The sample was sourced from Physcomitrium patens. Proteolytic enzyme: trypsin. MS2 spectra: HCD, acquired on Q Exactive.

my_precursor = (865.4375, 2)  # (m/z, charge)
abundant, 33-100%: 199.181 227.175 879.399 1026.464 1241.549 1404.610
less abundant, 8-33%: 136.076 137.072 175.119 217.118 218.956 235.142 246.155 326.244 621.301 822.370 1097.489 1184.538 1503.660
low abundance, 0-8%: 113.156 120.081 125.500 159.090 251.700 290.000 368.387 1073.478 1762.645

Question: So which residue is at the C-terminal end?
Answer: Arginine, i.e. R.

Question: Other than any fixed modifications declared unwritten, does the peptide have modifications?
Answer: Modifications to report: none.

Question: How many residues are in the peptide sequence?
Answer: 16 residues in total.

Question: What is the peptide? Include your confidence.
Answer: ILVYGSAFGGEFQDAR, 90%

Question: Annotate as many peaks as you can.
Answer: y1+ at 175.119 | y2+ at 246.155 | y7+ at 822.370 | y8+ at 879.399 | y9+ at 1026.464 | y10+ at 1097.489 | y11+ at 1184.538 | y12+ at 1241.549 | y13+ at 1404.610 | y14+ at 1503.660 | b2+ at 227.175 | b3+ at 326.244 | a2+ at 199.181 | imm F at 120.081 | imm Y at 136.076

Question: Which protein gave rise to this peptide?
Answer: Glutathione reductase (LOC112282001, A9STA0), residues 83 to 98.

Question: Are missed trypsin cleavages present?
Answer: Zero.